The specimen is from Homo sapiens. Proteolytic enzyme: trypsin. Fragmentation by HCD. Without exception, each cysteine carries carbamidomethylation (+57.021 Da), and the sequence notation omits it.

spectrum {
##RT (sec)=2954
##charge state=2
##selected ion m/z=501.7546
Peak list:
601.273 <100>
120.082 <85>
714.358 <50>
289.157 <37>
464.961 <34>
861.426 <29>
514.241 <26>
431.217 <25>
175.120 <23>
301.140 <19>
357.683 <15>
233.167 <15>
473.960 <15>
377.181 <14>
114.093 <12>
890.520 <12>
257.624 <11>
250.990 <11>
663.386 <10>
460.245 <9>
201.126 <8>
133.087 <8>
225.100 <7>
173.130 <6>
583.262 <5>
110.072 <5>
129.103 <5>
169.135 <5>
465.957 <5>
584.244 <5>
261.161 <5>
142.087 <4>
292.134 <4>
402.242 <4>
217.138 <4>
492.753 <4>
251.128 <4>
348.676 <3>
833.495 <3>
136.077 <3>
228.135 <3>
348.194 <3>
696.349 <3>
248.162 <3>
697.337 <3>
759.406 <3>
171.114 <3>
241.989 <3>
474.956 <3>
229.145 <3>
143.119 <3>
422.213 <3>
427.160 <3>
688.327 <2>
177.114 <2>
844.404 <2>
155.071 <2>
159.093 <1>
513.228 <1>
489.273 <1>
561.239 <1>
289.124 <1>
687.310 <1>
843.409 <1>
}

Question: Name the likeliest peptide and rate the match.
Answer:
* [Acetyl]-VFLSHSDR, 99%

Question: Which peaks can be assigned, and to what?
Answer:
110.072: imm H
114.093: a1
120.082: imm F
142.087: b1
173.130: int LS-CO
175.120: y1
201.126: int LS
225.100: int SH
257.624: y4++
261.161: a2
289.157: b2
292.134: y5-H2O++
301.140: y5++
348.194: int FLS
348.676: y6-H2O++
357.683: y6++
377.181: y3
402.242: b3
422.213: y7-H2O++
427.160: int SHSD
431.217: y7++
489.273: b4
492.753: parent-H2O++
514.241: y4
583.262: y5-H2O
584.244: y5-NH3
601.273: y5
696.349: y6-H2O
697.337: y6-NH3
714.358: y6
844.404: y7-NH3
861.426: y7